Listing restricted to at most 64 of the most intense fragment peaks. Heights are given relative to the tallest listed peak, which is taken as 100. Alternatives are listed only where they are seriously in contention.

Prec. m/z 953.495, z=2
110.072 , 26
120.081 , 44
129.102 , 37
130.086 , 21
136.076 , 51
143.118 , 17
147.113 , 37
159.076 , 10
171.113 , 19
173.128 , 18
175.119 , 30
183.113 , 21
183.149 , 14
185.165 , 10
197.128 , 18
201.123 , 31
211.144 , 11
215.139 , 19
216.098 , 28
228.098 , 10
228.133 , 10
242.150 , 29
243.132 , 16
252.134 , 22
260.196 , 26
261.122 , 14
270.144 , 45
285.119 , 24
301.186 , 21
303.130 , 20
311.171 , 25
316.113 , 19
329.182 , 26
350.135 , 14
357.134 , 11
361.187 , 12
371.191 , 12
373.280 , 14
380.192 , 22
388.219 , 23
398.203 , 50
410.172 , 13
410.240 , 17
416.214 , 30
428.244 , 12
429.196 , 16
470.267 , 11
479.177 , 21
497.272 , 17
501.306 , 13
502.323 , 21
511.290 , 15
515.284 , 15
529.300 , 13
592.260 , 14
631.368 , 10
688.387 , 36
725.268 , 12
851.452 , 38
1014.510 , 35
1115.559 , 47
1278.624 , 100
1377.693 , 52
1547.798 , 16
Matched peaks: 147.113 [y1 +K], 260.196 [y2 +I], 373.280 [y3 +I], 502.323 [y4 +E], 631.368 [y5 +E], 688.387 [y6 +G], 851.452 [y7 +Y], 1014.510 [y8 +Y], 1115.559 [y9 +T], 1278.624 [y10 +Y], 1377.693 [y11 +V], 1547.798 [y13 +GL], 201.123 [b2 +LS], 416.214 [b5 +SAG], 529.300 [b6 +L], 129.102 [y1-H2O], 130.086 [y1-NH3], 183.113 [b2-H2O], 270.144 [b3-H2O], 398.203 [b5-H2O], 511.290 [b6-H2O], 173.128 [a2], 388.219 [a5], 501.306 [a6], 143.118 [GL-CO internal], 159.076 [SA internal], 171.113 [GL internal], 215.139 [EI-CO internal], 216.098 [SAG internal], 242.150 [AGL internal], 243.132 [EI internal], 303.130 [SSAG internal], 316.113 [GEE internal], 329.182 [SAGL internal], 350.135 [YGE internal], 429.196 [GEEI internal], 479.177 [YGEE internal], 136.076 [immonium Y]
Peptide call: LSSAGLVYTYYGEEIIK
Estimated probability: 99%
Also possible: none close
Modifications: none; Cleavages seen: 14 of 16; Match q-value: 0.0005

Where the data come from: The study's record names Spodoptera frugiperda and Trichoplusia ni. The sample: strain: Sf21; material: cells; extract: tryptic peptides, high pH reversed-phase prefractionated; method: MaxQuant Andromeda peak list, HCD FTMS. Protease: trypsin. Fragment peaks have been charge-reduced to 1+ wherever their charge could be determined.